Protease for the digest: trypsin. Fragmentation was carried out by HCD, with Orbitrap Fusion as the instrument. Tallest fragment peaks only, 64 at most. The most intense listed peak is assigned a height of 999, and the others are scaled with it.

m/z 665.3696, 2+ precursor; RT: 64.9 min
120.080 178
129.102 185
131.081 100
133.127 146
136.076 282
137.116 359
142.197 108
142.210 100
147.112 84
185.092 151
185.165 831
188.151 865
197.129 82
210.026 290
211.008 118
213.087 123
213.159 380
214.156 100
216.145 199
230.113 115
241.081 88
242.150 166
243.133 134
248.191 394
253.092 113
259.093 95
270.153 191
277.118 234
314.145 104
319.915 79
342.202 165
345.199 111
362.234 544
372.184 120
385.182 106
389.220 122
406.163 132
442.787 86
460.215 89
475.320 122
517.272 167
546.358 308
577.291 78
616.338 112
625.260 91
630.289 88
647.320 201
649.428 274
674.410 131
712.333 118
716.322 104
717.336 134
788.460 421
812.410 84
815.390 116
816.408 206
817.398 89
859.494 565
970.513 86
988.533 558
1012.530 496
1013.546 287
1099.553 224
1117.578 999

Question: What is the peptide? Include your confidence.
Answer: VLEEANQAINPK[+4.0251]
Probability: 99%

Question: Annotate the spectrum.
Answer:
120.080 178 ?
129.102 185 ?
131.081 100 ?
133.127 146 y1-H2O
136.076 282 ?
137.116 359 ?
142.197 108 ?
142.210 100 ?
147.112 84 ?
185.092 151 ?
185.165 831 a2
188.151 865 ?
197.129 82 ?
210.026 290 ?
211.008 118 ?
213.087 123 ?
213.159 380 b2
214.156 100 ?
216.145 199 ?
230.113 115 ?
241.081 88 internal-EE-H2O
242.150 166 ?
243.133 134 internal-LE
248.191 394 y2
253.092 113 ?
259.093 95 internal-EE
270.153 191 ?
277.118 234 ?
314.145 104 internal-ANQ
319.915 79 ?
342.202 165 b3
345.199 111 ?
362.234 544 y3
372.184 120 ?
385.182 106 internal-ANQA
389.220 122 ?
406.163 132 ?
442.787 86 ?
460.215 89 ?
475.320 122 y4
517.272 167 ?
546.358 308 y5
577.291 78 ?
616.338 112 ?
625.260 91 ?
630.289 88 ?
647.320 201 ?
649.428 274 ?
674.410 131 y6
712.333 118 ?
716.322 104 ?
717.336 134 ?
788.460 421 y7
812.410 84 ?
815.390 116 ?
816.408 206 ?
817.398 89 ?
859.494 565 y8
970.513 86 y9-H2O
988.533 558 y9
1012.530 496 ?
1013.546 287 ?
1099.553 224 y10-H2O
1117.578 999 y10

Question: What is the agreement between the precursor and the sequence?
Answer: Calculation gives m/z 665.3692, hence an error of +0.6 ppm.